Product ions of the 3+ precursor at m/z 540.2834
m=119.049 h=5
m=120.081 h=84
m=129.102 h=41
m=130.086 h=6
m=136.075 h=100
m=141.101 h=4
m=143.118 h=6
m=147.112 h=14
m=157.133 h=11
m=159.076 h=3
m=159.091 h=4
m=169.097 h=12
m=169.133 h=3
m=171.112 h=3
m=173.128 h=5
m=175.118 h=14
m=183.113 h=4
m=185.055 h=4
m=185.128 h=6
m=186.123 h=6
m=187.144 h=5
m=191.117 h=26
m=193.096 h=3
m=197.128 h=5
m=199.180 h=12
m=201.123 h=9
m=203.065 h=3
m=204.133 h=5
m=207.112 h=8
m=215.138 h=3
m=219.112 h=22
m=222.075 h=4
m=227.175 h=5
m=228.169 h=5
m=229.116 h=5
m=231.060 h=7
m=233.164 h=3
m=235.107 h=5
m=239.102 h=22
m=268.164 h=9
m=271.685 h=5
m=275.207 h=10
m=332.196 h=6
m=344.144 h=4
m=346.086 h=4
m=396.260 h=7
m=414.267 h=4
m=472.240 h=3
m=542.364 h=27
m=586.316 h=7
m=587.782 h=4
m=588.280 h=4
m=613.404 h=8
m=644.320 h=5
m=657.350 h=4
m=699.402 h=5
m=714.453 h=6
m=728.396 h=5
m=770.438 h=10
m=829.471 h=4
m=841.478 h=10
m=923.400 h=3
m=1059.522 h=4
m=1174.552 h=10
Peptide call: FAILDDDDTAPAVKK
Match confidence: secure, 99%
Formula: C72H115N17O25
Calculated monoisotopic mass: 1617.8250 Da
Bond coverage: 10 of 14
Protein: Uncharacterized protein (PTTT1_LOCUS16995, A0A8J9TAK6)
Taxon: Phaeodactylum tricornutum
Neutral mass: 1617.828 Da
Order not shown by the fragments: F1-A2, P11-V13
Explained peaks: 120.08 -> immonium F, 129.10 -> y1-H2O, 130.09 -> y1-NH3, 147.11 -> y1, 191.12 -> a2, 219.11 -> b2, 268.16 -> int. PAV, 271.69 -> y5^2, 275.21 -> y2, 332.20 -> b3, 344.14 -> int. LDD, 346.09 -> int. DDD, 396.26 -> int. PAVK, 542.36 -> y5, 587.78 -> y11^2, 588.28 -> y11^2 13C, 613.40 -> y6, 644.32 -> y12^2, 714.45 -> y7, 829.47 -> y8, 1059.52 -> y10, 1174.55 -> y11

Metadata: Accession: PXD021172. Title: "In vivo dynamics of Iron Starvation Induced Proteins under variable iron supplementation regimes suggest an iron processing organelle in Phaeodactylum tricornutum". Biological source: Phaeodactylum tricornutum. The proteins underwent trypsin digestion. The measurements were made on Q Exactive Plus.